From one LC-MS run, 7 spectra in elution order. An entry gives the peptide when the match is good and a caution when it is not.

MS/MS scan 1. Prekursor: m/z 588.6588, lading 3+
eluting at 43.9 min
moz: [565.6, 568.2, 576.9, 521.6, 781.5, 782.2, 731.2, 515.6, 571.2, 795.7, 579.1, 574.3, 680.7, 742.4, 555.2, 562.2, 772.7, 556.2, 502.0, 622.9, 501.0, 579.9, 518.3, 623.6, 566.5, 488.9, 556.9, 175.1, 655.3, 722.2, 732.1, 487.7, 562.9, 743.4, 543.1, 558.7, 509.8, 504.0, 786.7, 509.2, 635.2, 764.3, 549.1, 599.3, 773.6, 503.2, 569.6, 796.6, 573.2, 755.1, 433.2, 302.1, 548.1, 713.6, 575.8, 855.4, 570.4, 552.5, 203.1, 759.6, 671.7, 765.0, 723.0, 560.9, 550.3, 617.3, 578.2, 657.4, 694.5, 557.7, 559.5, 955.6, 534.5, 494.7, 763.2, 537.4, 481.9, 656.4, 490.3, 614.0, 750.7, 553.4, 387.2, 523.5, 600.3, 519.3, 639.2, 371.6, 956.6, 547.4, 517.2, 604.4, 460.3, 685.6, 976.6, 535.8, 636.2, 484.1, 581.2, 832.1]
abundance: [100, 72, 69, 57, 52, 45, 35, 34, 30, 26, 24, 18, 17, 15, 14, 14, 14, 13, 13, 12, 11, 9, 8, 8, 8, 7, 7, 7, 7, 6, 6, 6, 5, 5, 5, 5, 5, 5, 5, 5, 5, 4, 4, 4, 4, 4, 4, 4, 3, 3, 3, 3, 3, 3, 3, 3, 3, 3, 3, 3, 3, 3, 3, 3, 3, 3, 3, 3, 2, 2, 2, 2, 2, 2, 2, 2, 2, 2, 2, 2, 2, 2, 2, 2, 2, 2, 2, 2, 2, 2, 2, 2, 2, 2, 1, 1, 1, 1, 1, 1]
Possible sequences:
* YIVGM(+15.99)NNTLSRVKPR (very low, 25%)
Annotated peaks: 795.7 (b_14++); 742.4 (y_6); 555.2 (b_10++); 562.2 (b_5-H2O); 175.1 (y_1); 743.4 (y_6 M+1); 433.2 (b_4); 855.4 (y_7)

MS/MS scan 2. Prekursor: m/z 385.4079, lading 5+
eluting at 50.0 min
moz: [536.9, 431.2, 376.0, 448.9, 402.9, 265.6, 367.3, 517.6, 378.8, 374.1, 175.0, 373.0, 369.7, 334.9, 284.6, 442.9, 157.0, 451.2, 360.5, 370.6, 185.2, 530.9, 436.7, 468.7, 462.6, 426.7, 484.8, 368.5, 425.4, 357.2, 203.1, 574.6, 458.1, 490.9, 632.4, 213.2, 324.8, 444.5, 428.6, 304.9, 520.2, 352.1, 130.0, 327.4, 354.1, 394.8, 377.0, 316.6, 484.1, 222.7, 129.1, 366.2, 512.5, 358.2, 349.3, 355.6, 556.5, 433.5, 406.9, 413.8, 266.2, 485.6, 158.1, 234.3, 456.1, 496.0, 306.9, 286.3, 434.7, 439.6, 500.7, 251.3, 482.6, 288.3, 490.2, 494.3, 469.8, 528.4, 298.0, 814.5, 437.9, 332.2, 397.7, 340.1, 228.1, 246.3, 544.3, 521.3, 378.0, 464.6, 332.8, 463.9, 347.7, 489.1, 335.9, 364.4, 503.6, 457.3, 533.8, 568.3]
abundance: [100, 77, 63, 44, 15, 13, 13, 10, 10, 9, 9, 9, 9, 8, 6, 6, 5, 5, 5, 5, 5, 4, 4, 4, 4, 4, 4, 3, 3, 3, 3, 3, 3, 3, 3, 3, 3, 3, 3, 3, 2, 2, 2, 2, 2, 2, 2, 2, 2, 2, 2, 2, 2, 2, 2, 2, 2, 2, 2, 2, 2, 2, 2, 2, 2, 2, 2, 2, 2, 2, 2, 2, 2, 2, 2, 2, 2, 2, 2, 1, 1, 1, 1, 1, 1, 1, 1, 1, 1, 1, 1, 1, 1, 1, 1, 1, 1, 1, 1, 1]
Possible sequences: no confident match

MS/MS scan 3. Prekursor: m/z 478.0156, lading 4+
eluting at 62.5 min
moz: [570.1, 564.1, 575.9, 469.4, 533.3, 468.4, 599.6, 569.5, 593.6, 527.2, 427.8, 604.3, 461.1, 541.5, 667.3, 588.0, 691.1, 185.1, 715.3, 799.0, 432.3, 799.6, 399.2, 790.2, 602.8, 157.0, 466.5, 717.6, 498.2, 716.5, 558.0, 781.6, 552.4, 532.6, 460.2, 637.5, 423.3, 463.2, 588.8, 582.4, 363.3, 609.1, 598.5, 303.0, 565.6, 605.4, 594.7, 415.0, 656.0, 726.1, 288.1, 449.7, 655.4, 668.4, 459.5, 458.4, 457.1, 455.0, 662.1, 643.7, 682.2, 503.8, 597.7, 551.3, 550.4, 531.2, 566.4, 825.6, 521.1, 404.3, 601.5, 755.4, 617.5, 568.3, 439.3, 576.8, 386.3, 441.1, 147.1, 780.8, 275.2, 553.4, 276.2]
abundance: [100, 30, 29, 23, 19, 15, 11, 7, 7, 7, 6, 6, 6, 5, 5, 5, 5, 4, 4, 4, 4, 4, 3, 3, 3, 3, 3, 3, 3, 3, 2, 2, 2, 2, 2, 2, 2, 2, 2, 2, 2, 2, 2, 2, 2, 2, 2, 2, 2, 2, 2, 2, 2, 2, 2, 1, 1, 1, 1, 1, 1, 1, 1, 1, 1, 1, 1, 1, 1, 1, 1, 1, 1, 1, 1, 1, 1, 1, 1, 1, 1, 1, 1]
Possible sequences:
* LAQSEADILHEAVKEKK (high, 99%)
Annotated peaks: 570.1 (y_15-H2O+++ or y_15-NH3+++); 575.9 (y_15+++); 533.3 (y_14+++); 599.6 (y_16+++); 604.3 (b_11++); 541.5 (y_9++); 691.1 (y_12++); 185.1 (b_2); 715.3 (b_7); 799.0 (y_14++)

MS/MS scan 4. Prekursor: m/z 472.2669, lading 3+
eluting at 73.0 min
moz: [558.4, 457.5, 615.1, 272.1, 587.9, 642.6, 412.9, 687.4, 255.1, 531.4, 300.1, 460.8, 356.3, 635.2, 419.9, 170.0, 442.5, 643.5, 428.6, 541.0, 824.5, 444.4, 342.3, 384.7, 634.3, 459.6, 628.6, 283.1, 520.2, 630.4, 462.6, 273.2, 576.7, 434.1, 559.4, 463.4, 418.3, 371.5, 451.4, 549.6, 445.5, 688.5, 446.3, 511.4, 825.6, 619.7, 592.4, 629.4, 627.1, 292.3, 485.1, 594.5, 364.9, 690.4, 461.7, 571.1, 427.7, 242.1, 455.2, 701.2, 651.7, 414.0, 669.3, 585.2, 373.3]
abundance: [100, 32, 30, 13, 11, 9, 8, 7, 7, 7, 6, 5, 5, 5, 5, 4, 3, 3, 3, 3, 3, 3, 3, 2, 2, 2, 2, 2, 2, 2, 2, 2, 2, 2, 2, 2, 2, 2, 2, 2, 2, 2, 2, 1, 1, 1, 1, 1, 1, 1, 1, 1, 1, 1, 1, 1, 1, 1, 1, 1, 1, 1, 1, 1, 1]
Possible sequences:
* WIYQHGVTAIVK (high, 99%)
Annotated peaks: 558.4 (y_10++); 615.1 (y_11++); 272.1 (a_2); 412.9 (y_8++); 687.4 (y_7); 531.4 (y_5); 300.1 (b_2); 635.2 (b_11++); 824.5 (y_8); 342.3 (y_3-NH3); 688.5 (y_7 M+1); 825.6 (y_8 M+1)

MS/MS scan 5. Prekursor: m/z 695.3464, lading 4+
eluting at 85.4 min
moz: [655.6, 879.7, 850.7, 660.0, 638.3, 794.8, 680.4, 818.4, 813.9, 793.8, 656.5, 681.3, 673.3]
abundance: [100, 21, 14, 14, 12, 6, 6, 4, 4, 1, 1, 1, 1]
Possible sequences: unidentified

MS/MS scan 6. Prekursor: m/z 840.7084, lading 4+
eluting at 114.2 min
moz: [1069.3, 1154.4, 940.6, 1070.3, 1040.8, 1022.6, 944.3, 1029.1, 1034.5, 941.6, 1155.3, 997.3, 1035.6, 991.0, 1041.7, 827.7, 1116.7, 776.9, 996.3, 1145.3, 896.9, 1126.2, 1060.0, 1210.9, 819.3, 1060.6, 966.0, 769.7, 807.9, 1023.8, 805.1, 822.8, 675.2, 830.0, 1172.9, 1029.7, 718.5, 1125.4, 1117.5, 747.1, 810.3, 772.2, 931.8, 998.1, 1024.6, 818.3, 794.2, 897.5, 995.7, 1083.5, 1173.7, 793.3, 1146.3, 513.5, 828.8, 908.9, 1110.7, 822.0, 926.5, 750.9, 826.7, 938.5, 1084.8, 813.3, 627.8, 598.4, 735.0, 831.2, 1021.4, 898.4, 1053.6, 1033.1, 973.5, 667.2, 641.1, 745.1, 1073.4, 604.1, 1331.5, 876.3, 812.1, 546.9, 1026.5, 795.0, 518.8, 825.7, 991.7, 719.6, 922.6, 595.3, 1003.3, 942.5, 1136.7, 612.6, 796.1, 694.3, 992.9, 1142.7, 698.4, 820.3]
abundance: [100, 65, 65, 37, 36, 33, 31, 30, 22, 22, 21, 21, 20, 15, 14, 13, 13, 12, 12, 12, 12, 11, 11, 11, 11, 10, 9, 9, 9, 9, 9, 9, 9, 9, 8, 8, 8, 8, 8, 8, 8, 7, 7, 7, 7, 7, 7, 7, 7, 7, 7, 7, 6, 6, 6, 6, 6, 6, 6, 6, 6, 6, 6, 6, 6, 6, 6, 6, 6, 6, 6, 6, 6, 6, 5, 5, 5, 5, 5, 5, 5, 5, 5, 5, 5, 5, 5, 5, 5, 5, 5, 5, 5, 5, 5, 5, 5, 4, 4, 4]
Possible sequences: no peptide assigned

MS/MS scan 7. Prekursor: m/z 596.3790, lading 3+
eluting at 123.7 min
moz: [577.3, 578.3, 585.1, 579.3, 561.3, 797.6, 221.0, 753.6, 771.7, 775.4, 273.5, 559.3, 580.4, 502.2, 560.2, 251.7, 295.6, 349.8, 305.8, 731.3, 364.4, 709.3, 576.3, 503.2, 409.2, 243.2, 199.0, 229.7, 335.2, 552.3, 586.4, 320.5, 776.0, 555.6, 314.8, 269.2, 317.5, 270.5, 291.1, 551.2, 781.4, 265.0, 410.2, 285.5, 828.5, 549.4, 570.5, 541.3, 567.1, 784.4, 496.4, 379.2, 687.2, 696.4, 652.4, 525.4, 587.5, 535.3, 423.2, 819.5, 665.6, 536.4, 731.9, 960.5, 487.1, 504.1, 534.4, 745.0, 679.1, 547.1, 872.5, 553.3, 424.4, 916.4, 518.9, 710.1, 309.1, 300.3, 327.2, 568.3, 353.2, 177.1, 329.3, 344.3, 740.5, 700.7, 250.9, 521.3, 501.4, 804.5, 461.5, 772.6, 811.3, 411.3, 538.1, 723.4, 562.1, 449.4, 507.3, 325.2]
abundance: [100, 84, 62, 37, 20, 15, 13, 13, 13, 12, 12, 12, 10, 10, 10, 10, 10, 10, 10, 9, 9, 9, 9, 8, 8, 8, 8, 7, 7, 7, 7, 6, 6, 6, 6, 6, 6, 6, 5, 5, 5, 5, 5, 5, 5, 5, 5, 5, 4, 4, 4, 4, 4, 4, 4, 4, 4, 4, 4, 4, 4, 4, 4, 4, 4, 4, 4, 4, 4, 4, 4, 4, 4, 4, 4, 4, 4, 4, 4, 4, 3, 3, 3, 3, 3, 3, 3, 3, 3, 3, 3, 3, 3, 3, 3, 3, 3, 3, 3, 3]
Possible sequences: unassigned

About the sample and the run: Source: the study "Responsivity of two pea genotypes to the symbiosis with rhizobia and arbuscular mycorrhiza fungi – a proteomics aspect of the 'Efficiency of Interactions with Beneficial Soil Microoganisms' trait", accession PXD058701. Sample source (organism): Lathyrus oleraceus. The sample: strain: k-3358 (low responsive); material: root; treatment: non-inoculated control; time: 4 weeks growth; medium: non-sterile soil. Proteins were subjected to digestion with trypsin. The peptide ions were fragmented by CID; the mass spectrometer was LTQ Orbitrap. Fragment tolerance: 0.5 m/z.